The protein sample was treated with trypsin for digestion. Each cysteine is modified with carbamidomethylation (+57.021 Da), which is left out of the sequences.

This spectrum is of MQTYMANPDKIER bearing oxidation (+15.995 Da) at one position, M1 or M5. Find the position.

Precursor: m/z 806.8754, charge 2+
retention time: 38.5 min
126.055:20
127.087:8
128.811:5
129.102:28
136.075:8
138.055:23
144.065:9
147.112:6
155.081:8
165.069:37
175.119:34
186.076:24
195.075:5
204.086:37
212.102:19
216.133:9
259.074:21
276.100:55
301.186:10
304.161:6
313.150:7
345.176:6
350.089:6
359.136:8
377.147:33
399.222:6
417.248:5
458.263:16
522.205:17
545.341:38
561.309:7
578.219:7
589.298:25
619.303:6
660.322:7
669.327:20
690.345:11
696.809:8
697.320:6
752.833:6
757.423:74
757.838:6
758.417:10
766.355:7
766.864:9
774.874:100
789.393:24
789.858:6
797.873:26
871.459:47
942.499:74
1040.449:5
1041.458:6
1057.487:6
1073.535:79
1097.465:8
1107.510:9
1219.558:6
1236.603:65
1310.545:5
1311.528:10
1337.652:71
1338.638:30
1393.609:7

The modification resides on M1; written in full, M(+15.99)QTYMANPDKIER. M1, not M5, is consistent with y9 at 1073.535, y10 at 1236.603 and y11 at 1337.652.

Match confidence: secure, 99%
Peak identities: 774.87: precursor-CH4SO^2+, 1073.54: y9, 757.42: y6, 942.50: y8, 1337.65: y11, 1236.60: y10, 276.10: b2, 871.46: y7, 545.34: y4, 175.12: y1, 377.15: b3, 797.87: precursor-H2O^2+, 259.07: b2-NH3, 669.33: y11^2+, 212.10: b2-CH4SO, 522.21: b4-H2O, 359.14: b3-H2O, 136.08: immonium Y, 313.15: b3-CH4SO, 660.32: y11-H2O^2+, 304.16: y2, 1219.56: y10-NH3, 417.25: y3